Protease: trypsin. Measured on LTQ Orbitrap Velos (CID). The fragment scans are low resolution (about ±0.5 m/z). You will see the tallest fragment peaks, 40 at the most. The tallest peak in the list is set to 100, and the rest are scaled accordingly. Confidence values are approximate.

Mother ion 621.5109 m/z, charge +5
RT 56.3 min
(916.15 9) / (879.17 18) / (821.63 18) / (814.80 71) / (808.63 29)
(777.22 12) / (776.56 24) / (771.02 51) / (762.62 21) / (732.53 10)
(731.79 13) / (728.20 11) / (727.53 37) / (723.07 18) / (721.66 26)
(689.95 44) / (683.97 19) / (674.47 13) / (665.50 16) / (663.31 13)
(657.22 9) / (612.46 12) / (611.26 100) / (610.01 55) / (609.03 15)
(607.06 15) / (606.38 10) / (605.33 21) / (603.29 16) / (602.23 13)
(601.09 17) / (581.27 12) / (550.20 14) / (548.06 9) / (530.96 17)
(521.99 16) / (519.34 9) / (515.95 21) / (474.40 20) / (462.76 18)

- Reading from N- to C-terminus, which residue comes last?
  Residue: arginine (R).

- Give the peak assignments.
  530.96 y8²⁺, 610.01 y10²⁺ +GT, 916.15 y16²⁺, 611.26 y16³⁺, 689.95 y18³⁺ +VH, 727.53 y19³⁺ +I, 814.80 y21³⁺ +NM[Oxidation], 550.20 b4, 663.31 b5 +I, 777.22 b6 +N, 462.76 b7²⁺ +M[Oxidation], 519.34 b8²⁺ +I, 771.02 b13²⁺, 821.63 b14²⁺ +T, 879.17 b15²⁺ +D

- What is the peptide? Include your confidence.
  - DRDYINM[Oxidation]IVHPAVTDEGTLIENRYPR (almost certain)

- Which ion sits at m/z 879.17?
  The peak at m/z 879.17 belongs to b15²⁺, i.e. the first 15 residues (DRDYINMIVHPAVTD), charge 2+.

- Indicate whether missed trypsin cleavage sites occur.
  The missed-cleavage count is 2, with no cut after R2 and R23.